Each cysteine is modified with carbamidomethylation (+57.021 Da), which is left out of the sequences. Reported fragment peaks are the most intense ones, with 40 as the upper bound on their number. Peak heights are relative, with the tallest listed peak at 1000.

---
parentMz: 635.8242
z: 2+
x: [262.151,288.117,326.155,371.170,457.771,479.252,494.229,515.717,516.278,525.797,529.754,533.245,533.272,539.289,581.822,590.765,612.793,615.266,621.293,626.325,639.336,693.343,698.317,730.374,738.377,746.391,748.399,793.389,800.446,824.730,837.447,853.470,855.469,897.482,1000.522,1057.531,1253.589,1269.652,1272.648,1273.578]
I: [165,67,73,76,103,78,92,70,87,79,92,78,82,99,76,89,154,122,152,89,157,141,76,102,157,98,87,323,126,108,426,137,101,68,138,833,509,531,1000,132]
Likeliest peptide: NVGYVK(+86.04)YADR
Reliability: 0.40
Interpreted peaks:
738.377 y5
837.447 y6
1057.531 y8
533.272 b5
730.374 b6-NH3

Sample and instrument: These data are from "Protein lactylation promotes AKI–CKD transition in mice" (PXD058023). Source species: Mus musculus. The digesting enzyme was trypsin. Spectra were acquired on timsTOF Pro. Charge deconvolution was applied to those fragments whose charge was readable.